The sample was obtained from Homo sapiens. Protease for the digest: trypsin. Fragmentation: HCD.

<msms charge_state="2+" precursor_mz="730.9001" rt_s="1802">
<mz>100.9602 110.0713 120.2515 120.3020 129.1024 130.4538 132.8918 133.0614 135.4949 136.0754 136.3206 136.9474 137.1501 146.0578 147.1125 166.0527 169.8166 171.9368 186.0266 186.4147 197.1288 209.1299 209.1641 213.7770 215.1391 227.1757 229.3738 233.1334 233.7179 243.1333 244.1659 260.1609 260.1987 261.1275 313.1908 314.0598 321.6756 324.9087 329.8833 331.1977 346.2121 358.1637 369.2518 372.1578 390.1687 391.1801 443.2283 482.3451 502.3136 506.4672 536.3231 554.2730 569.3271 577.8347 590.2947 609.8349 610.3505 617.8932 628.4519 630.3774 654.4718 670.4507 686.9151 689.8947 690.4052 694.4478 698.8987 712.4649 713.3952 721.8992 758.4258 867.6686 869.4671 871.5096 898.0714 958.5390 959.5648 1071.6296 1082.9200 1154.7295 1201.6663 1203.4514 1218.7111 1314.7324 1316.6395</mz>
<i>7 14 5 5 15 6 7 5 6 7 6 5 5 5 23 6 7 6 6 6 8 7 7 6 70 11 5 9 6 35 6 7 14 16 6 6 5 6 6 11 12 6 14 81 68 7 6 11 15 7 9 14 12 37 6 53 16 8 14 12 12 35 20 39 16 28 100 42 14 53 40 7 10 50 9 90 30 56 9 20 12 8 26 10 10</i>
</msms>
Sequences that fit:
* EIM(ox)LSLQQRAQK, almost certain, 99%
Mods: oxidation on M3
Calculated monoisotopic mass: 1459.7817 Da
Protein: Serine/threonine-protein kinase SMG1 (SMG1, Q96Q15)
Organism: Homo sapiens
Order taken from the database: E1-I2, A10-Q11
Peak annotations:
y1: 147.11
y3: 346.21
y4: 502.31
y5: 630.38
y6: 758.43
y7: 871.51
y8: 958.54
y9: 1071.63
y9++: 536.32
y10++: 609.83
b2: 243.13
b3: 390.17
b5: 590.29
y1-H2O: 129.10
y10-CH4SO++: 577.83
y11-NH3: 1314.73
b3-H2O: 372.16
a2: 215.14
precursor-CH4SO++: 698.90
precursor-H2O++: 721.90
int IM(ox)-CO: 233.13
int IM(ox): 261.13